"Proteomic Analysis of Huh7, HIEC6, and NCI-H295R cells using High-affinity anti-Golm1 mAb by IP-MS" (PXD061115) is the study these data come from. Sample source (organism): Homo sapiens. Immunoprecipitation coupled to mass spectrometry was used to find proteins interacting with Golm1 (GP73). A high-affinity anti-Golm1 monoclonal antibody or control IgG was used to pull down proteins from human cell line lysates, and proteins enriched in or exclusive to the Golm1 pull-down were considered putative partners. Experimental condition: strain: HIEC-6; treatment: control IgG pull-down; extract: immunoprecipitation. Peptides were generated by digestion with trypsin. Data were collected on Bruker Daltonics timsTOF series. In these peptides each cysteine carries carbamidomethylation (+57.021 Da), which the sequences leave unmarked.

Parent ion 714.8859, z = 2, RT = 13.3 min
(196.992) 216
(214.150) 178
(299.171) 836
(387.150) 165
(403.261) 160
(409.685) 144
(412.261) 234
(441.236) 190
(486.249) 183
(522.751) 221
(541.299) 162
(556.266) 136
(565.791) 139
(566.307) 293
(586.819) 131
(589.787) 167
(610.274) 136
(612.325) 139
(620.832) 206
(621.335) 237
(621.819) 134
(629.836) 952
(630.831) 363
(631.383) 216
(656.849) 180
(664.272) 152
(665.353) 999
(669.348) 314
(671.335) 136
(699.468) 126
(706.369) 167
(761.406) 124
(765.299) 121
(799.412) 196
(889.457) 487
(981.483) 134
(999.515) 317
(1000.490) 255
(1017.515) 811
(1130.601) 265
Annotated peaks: y3 (403.261) | y5 (631.383) | y7 (889.457) | y8 (1017.515) | y9 (1130.601) | y10^2 (629.836) | y11^2 (665.353) | b3 (299.171) | b4 (412.261) | b6 (669.348) | y8-H2O (999.515) | y8-NH3 (1000.490) | y10-H2O^2 (620.832) | y11-NH3^2 (656.849) | prec-NH3^2 (706.369) | internal QEE (387.150) | y10-H2O^2 isotope (621.335)
Assignment: VAQLQEEVEKQK (prob. 99%)
PTMs: none
Precursor mass error: -3.3 ppm
From protein: Pericentrin (PCNT, O95613)
Species: Homo sapiens
Observed mass: 1427.757 Da